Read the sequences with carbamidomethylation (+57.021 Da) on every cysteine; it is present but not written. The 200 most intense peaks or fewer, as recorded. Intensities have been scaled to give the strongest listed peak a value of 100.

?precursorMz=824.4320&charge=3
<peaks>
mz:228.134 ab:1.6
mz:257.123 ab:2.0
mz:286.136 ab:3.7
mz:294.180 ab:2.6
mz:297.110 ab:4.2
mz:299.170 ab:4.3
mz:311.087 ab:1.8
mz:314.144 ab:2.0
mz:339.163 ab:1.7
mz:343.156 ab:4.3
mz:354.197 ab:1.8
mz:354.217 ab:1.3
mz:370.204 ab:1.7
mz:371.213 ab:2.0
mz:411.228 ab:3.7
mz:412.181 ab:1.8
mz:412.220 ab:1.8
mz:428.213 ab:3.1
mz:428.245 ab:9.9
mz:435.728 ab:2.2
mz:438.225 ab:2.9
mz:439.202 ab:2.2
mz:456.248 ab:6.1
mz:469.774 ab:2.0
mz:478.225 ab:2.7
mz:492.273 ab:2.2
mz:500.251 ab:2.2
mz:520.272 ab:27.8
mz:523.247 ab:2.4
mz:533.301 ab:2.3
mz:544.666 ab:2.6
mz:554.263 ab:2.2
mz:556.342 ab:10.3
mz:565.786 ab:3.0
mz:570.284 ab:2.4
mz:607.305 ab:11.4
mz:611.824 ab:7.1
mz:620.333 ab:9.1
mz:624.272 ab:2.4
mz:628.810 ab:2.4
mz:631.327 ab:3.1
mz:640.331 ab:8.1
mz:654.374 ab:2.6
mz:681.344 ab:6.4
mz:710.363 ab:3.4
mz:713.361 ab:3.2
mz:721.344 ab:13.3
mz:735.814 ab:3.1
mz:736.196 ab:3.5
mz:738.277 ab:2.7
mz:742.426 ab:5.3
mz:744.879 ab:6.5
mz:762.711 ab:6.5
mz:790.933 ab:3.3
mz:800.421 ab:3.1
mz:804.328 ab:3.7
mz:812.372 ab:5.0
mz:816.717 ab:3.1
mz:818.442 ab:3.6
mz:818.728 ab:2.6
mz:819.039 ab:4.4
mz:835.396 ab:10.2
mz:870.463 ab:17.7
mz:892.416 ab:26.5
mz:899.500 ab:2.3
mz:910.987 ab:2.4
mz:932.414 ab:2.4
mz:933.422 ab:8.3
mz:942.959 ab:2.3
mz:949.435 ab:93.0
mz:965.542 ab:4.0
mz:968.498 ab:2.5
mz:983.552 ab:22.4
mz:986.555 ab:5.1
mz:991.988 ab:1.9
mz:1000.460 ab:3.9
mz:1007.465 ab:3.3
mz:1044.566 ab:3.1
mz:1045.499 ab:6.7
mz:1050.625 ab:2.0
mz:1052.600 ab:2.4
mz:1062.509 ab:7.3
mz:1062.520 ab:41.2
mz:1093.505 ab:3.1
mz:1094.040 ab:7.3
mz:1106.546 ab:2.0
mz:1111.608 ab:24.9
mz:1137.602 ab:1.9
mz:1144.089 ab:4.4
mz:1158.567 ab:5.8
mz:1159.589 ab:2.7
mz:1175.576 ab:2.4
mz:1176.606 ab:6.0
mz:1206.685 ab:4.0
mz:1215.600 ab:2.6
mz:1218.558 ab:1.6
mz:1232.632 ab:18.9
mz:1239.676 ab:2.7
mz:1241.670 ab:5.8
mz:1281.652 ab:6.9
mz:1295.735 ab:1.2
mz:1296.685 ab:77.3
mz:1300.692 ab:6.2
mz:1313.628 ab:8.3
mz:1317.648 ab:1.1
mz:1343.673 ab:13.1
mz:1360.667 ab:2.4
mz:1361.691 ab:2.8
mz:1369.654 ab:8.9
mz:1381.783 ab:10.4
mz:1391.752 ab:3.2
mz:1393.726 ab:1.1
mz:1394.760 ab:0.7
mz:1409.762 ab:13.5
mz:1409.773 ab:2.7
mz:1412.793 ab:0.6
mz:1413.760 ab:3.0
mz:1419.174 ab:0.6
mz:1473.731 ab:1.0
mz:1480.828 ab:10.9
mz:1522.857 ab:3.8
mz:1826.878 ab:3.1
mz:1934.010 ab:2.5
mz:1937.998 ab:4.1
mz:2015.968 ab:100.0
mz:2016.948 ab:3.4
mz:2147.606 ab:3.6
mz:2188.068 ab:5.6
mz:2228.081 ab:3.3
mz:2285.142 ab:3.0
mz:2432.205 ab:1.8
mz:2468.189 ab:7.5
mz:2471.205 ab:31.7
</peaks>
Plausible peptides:
#1 KISNINAEIQQGLLGGNNSPEFK - 99%
Formula: C107H175N31O36 | Monoisotopic mass: 2470.2816 Da | Backbone bonds with an ion: 15 of 22 | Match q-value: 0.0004 | From protein: Sperm equatorial segment protein 1 (Spesp1, Q9D5A0) | Protein positions: 262-284 | Order not shown by the fragments: K1-I5, N6-A7, P20-E21, F22-K23
Labelled peaks:
y2	294.180
y4	520.272
y5	607.305
y6	721.344
y7	835.396
y8	892.416
y9	949.435
y10	1062.520
y12	1232.632
y13	1360.667
y14++	744.879
b5	556.342
b7++	371.213
b8	870.463
b8++	435.728
b9	983.552
b9++	492.273
b10	1111.608
b11	1239.676
b11++	620.333
b12	1296.685
b13	1409.773
b14	1522.857
y9-NH3	932.414
y10-NH3	1045.499
y10-NH3++	523.247
y11-NH3	1158.567
y12-NH3	1215.600
y13-NH3	1343.673
y21-H2O++	1106.546
b9-H2O	965.542
b11-NH3++	611.824
b12-NH3++	640.331
b13-H2O	1391.752
b19-H2O	1934.010
a13	1381.783
parent-H2O+++	818.442
internal-NI	228.134
internal-QQ	257.123
internal-INA	299.170
internal-QQG	314.144
internal-INAE	428.213

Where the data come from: Organism of origin: Mus musculus. Conditions of this sample: material: sperm from caudal epididymis; time: 8 weeks old; multiplexed genotypes: Tmem232 knockout and wild type. The digest was prepared with trypsin. The data come from timsTOF Pro. Note that fragments of known charge are reported as if singly charged.